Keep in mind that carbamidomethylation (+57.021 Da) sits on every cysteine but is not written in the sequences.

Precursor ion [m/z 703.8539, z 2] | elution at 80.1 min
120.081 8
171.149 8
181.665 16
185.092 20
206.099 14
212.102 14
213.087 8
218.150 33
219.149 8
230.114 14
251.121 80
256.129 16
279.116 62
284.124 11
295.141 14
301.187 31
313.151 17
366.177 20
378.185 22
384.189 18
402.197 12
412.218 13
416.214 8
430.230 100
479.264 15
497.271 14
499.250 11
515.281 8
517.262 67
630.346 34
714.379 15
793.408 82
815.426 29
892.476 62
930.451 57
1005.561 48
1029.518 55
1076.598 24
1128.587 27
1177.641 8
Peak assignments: 120.081 [imm F], 251.121 [a2], 279.116 [b2], 301.187 [y3], 378.185 [b3], 416.214 [y4], 714.379 [y7], 815.426 [y8], 930.451 [y9], 1029.518 [y10], 1128.587 [y11]
Putative IDs:
1. MFVVDTGQLDGPK | firm
Matched intensity: 35%
From protein: DNA ADP-ribosyl glycohydrolase (darG, O53605)
Species: Mycobacterium tuberculosis
Observed mass: 1405.693 Da
Order not fixed by the main ion series: M1-F2, G7-L9, G11-K13

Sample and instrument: The sample analysed here came from Mycobacterium tuberculosis H37Rv. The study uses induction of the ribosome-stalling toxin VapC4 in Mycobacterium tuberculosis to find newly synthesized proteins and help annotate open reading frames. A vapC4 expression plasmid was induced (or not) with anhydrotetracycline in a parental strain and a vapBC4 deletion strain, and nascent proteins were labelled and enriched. Enzyme: trypsin. Instrument for these spectra: Orbitrap Eclipse.